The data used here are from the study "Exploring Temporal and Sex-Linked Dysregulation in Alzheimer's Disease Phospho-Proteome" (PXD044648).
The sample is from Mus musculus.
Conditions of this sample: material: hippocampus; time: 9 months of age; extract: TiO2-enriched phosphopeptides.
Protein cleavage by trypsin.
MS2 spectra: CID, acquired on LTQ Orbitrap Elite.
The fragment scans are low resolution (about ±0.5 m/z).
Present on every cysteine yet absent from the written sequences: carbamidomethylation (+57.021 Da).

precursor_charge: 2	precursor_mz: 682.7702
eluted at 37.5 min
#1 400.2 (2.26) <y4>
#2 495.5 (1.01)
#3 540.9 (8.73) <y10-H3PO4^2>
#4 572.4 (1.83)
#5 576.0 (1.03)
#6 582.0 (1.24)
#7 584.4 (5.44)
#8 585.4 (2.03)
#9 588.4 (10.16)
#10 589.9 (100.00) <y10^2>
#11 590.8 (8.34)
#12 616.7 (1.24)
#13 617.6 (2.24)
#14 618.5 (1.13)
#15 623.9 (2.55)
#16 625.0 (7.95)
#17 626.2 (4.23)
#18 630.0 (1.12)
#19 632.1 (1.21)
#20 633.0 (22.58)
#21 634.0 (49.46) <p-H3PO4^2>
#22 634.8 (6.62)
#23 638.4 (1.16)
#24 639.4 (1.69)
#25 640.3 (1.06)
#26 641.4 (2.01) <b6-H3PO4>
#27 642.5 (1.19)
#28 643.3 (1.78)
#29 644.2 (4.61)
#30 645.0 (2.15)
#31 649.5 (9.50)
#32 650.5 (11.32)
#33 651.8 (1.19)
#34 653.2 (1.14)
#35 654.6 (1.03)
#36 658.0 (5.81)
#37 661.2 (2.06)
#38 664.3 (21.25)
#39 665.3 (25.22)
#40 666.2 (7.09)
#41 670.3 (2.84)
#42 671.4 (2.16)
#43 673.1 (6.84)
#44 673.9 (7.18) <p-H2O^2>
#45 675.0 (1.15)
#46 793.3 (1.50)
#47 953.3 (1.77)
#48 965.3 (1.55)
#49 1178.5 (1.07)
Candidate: GEPQCS[Phospho]PEGPAR (prob. 99%)
Formula: C51H82N17O23PS; Mass error: +2.2 ppm; Explained intensity: 46%; Cleavages seen: 2 of 11; Protein: Potassium/sodium hyperpolarization-activated cyclic nucleotide-gated channel 2 (Hcn2, O88703); Residues: 85-96; Neutral mass: 1363.526 Da; Residues whose order the peaks leave open: G1-E2, P3-E8, G9-R12